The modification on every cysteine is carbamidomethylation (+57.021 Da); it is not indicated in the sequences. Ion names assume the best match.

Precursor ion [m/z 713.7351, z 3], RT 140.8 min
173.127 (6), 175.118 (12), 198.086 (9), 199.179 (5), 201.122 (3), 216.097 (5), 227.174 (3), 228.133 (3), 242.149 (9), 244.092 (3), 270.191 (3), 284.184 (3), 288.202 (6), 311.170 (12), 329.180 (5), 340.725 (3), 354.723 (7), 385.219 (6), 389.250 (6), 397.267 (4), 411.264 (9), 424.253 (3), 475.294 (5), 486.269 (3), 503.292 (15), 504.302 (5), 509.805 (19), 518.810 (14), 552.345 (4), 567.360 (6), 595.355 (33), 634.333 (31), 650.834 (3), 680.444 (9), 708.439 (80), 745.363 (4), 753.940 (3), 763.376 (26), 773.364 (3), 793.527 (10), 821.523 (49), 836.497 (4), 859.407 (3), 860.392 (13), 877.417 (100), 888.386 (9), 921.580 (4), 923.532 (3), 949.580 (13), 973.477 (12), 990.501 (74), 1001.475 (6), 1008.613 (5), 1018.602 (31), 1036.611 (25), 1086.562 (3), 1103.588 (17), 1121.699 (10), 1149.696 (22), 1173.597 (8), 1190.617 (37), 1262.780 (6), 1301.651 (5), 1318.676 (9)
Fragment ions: 173.127 SL-CO internal | 175.118 y1 | 198.086 QS-H2O internal | 199.179 IL-CO internal | 201.122 SL internal | 216.097 QS internal | 227.174 IL internal | 228.133 LN internal | 242.149 LQ internal | 244.092 NE internal | 270.191 b2 | 288.202 y2 | 311.170 LQS-H2O internal | 329.180 LQS internal | 354.723 b6 2+ | 385.219 b3 | 389.250 y3 | 411.264 b7 2+ | 475.294 b8 2+ | 486.269 y4-NH3 | 503.292 y4 | 509.805 b9-H2O 2+ | 518.810 b9 2+ | 567.360 a5 | 595.355 b5 | 634.333 y5 | 650.834 y11-H2O 2+ | 680.444 a6 | 708.439 b6 | 745.363 y6-H2O | 763.376 y6 | 793.527 a7 | 821.523 b7 | 859.407 y7-H2O | 860.392 y7-NH3 | 877.417 y7 | 921.580 a8 | 949.580 b8 | 973.477 y8-NH3 | 990.501 y8 | 1008.613 a9 | 1018.602 b9-H2O | 1036.611 b9 | 1086.562 y9-NH3 | 1103.588 y9 | 1121.699 a10 | 1149.696 b10 | 1173.597 y10-NH3 | 1190.617 y10 | 1262.780 b11 | 1301.651 y11-NH3 | 1318.676 y11
Candidate sequences:
1. IRDPILLQSLLNEMNTLR | almost certain
Modified residues: none
Molecular formula: C93H163N27O28S
Mass error: -2.2 ppm
Explained intensity: 94%
Bonds covered: 15 of 17
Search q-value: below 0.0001

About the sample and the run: The origin of the sample is Homo sapiens. The sample: material: retinal pigment epithelium, organelle-enriched fraction; clinical group: no AMD (Minnesota Grading System stage 1). Peptides were generated by digestion with trypsin. Source instrument: Orbitrap Fusion Lumos.